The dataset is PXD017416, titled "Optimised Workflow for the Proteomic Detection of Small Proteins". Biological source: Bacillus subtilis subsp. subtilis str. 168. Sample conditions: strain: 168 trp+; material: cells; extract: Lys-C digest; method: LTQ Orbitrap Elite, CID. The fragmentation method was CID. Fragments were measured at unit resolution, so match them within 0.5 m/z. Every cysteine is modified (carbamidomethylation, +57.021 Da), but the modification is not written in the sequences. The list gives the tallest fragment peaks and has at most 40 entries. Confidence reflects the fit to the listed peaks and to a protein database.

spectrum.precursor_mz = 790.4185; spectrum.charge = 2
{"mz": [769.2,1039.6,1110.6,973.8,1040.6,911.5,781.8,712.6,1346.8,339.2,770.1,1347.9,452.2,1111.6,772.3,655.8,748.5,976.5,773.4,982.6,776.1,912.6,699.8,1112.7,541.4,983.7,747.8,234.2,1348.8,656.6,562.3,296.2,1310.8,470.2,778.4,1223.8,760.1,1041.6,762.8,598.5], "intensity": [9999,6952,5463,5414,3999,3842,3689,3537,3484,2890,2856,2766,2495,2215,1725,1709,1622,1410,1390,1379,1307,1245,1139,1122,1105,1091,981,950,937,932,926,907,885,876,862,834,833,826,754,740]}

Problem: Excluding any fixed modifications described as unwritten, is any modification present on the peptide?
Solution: Yes. The peptide carries the following: carbamylation on the N-terminus.

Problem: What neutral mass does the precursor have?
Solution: A neutral mass of 1578.822 Da follows from (m/z − 1.00728) × 2.

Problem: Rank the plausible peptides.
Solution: [Carbamyl]-LLSLAGAYWRGDSK (probable)

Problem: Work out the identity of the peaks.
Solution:
- y2, 234.2
- b3-H2O, 339.2
- b4-H2O, 452.2
- b5, 541.4
- y5, 562.3
- b6, 598.5
- y13(2+), 712.6
- y6, 748.5
- precursor-H2O(2+), 781.8
- y7, 911.5
- y7 iso1, 912.6
- y8, 982.6
- y8 iso1, 983.7
- y9, 1039.6
- y9 iso1, 1040.6
- y10, 1110.6
- y10 iso1, 1111.6
- y11, 1223.8
- y12, 1310.8
- b12, 1346.8
- b12 iso1, 1347.9

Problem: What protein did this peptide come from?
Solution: Threonine--tRNA ligase 1 (thrS, P18255), residues 200 to 213.

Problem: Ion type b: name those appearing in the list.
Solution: b5, b6 and b12.

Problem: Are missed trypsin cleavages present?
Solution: Yes; the enzyme missed 1, after R10.